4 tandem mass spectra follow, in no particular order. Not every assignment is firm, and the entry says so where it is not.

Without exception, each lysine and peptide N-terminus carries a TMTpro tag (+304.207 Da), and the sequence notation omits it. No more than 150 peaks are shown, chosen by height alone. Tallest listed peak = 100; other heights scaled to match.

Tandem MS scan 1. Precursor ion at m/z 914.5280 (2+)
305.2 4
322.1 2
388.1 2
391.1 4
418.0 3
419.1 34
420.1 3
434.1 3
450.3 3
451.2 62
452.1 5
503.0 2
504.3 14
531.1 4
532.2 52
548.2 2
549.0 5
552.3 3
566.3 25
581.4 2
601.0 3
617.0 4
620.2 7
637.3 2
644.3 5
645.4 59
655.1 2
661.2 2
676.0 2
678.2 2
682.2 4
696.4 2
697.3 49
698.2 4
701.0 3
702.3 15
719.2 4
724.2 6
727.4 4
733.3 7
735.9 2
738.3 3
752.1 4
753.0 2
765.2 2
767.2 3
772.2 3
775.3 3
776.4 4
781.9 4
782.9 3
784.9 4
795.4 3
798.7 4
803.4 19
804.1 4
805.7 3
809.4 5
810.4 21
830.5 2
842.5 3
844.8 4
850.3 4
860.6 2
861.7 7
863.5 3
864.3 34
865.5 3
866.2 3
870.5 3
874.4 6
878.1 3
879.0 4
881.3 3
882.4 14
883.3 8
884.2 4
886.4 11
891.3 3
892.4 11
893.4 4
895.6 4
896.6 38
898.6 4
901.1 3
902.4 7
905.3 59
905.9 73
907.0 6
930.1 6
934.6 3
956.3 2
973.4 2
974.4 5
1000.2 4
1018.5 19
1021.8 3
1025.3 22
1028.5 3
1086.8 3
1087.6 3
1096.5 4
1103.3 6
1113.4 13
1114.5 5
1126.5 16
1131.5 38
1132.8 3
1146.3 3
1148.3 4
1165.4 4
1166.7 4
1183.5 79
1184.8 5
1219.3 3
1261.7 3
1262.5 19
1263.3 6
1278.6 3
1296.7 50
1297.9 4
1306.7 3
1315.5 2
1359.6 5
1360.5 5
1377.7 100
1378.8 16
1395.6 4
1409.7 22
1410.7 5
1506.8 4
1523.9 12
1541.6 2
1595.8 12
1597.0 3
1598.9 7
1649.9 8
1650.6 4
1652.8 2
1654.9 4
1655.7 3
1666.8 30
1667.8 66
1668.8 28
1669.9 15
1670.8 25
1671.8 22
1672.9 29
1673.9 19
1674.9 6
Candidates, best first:
* NILGTNTIMDK: very high
Chemical formula: C67[13C]14H140N16[15N]4O24S
Peptide ends: one end was not made by the enzyme
Interpreted peaks: y1 451.2, y2 566.3, y3 697.3, y4 810.4, y6 1025.3, y7 1126.5, y8 1183.5, y9 1296.7, y10 1409.7, b1 419.1, b2 532.2, b3 645.4, b4 702.3, b5 803.4, b7 1018.5, b8 1131.5, b9 1262.5, b10 1377.7, y9-H2O 1278.6, b10-H2O 1359.6, a1 391.1, a2 504.3, p-H2O²⁺ 905.9, b1 M+1 420.1, y1 M+1 452.1, y3 M+1 698.2, b10 M+1 1378.8, y10 M+1 1410.7

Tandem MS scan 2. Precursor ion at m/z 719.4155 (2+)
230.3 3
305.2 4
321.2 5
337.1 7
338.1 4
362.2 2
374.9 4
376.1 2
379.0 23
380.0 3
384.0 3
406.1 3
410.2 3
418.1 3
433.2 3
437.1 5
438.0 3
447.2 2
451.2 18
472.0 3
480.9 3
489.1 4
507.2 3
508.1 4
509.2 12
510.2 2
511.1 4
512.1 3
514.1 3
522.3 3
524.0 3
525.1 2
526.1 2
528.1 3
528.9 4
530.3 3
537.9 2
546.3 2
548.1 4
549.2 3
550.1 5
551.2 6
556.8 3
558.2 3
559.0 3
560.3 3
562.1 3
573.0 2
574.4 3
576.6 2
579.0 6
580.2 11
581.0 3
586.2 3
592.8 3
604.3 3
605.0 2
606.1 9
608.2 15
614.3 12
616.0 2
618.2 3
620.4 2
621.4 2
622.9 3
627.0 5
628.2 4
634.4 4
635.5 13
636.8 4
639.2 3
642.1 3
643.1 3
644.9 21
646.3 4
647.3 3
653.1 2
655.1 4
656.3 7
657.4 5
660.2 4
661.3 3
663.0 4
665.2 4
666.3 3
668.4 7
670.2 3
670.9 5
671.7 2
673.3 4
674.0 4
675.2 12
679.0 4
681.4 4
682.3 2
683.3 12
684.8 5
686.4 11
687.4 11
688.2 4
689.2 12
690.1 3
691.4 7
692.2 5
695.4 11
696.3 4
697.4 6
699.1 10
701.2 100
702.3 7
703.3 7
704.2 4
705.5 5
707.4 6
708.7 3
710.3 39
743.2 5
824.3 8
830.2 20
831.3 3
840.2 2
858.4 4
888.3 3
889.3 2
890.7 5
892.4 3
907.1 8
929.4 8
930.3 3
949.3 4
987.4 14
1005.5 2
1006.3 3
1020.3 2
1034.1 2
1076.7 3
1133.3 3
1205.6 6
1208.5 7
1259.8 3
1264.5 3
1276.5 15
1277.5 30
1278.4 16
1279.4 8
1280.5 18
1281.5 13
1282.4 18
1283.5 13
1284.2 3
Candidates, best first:
* GFVSYEK: low
Interpreted peaks: y1 451.2, y4 830.2, y5 929.4, b1 362.2, b2 509.2, b3 608.2, b4 695.4, b5 858.4, b6 987.4, y2 or a3 580.2, p-H2O²⁺ 710.3, b2 M+1 510.2, b4 M+1 696.3, y4 M+1 831.3, y5 M+1 930.3

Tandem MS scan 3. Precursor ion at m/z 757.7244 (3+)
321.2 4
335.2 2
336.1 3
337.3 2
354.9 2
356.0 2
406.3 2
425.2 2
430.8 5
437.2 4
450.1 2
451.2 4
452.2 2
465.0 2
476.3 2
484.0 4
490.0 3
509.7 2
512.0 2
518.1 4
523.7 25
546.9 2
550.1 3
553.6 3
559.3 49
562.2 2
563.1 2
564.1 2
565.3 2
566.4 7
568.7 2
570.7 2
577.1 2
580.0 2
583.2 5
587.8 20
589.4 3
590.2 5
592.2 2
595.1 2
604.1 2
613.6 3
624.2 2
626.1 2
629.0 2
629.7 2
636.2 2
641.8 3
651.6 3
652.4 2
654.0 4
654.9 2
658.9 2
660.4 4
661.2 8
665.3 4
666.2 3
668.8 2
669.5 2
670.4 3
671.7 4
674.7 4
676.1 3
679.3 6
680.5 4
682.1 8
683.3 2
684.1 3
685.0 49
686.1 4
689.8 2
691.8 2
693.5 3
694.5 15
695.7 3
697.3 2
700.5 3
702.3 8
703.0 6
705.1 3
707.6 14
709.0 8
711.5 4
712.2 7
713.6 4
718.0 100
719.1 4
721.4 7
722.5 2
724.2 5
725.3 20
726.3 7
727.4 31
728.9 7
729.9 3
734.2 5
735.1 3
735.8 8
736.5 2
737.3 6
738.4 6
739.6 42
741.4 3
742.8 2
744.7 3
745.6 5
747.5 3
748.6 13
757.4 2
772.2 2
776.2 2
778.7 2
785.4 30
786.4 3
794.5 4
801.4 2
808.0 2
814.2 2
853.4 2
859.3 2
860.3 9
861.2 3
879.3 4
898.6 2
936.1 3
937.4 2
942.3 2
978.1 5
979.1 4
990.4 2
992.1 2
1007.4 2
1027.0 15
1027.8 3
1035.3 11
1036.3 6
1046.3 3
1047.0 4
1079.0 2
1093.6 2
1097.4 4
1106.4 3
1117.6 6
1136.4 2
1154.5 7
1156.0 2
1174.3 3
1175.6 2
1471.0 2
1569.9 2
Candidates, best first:
* NGVVDAWAGPAQVPEEGAVT: high
Chemical formula: C94[13C]7H156N24[15N]2O33
Peptide ends: one end was not made by the enzyme
Interpreted peaks: y7 702.3, y12 1154.5, b6 860.3, b7²⁺ 523.7, b8 1117.6, b8²⁺ 559.3, b9²⁺ 587.8, b13 1569.9, b13²⁺ 785.4, b18²⁺ 1027.0, b6 M+1 861.2

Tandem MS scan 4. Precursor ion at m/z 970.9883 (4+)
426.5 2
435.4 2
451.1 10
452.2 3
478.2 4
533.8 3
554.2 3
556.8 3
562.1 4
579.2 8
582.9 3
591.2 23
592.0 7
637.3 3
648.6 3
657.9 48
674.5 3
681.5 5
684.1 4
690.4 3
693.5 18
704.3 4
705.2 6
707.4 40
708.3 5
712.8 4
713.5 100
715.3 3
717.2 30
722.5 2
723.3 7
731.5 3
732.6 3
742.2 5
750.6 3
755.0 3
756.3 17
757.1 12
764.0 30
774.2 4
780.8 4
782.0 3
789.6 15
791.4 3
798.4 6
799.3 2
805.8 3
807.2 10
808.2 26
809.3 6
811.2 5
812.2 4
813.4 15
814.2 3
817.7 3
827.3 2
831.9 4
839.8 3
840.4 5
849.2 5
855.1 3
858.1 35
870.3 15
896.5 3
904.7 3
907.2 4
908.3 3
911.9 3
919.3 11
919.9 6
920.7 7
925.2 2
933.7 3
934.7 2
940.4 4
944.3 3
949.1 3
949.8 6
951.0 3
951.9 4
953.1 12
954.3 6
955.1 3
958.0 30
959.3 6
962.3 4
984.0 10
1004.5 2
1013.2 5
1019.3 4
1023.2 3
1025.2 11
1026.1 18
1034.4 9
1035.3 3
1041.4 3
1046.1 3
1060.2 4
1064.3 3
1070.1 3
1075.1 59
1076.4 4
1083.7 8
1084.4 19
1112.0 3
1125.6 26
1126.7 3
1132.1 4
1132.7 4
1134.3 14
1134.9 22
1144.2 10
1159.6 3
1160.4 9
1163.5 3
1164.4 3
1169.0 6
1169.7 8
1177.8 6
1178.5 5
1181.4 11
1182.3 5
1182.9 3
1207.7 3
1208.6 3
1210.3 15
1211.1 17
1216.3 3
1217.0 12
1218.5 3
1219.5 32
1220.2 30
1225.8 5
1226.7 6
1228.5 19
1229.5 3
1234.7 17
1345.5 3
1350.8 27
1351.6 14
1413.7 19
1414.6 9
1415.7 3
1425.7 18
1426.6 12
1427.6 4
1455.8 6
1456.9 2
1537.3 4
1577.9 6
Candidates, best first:
* Q(-17.03)HESTIESDVPIDVETVTSTPM(+15.99)PLYDNQK: low
Interpreted peaks: y1 451.1, y2 579.2, y3 693.5, y4 808.2, y9 1425.7, y9²⁺ 713.5, y10²⁺ 764.0, y12²⁺ 858.1, y14²⁺ 958.0, y19²⁺ 1234.7, b9²⁺ 657.9, b10 1413.7, b10²⁺ 707.4, b11²⁺ 756.3, b14²⁺ 919.3, b15²⁺ 984.0, b16²⁺ 1034.4, b18²⁺ 1134.9, b20²⁺ 1228.5, b22²⁺ 1350.8, b17-H2O²⁺ 1075.1, b18-H2O²⁺ 1125.6, b20-H2O²⁺ 1219.5, b5 or b13²⁺ 870.3, y6 or b17²⁺ 1084.4, y7 or b8-H2O 1181.4, y1 M+1 452.2, y4 M+1 809.3, b10 M+1 1414.6, y9 M+1 1426.6

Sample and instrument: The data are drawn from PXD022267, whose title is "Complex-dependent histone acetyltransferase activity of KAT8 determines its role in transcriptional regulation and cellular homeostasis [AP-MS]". Biological source: Homo sapiens. The study examines how the acetyltransferase KAT8 acts within the NSL and MSL complexes in human cells. For this interactome part, FLAG-tagged NSL complex members (KANSL2, KANSL3, KAT8) were immunoprecipitated from THP-1 cells and compared with parental THP-1 cells, four replicates each, multiplexed with TMTpro. Anti-FLAG M2 immunoprecipitation from THP-1 lysates, on-bead LysC/trypsin digestion, TMTpro 16-plex labelling, high-pH reversed-phase fractionation into superfractions; nanoAcquity UPLC, 50 cm EasySpray column, Orbitrap Fusion Lumos SPS-MS3. Conditions of this sample: strain: THP-1; material: cells, anti-FLAG immunoprecipitate; treatment: anti-FLAG pull-down; mixed bait: parental, FLAG-KANSL2, FLAG-KANSL3, FLAG-KAT8. The proteins were cleaved with trypsin. Precursors were fragmented using CID; instrument: Orbitrap Fusion Lumos. Fragments were measured at unit resolution, so match them within 0.5 m/z.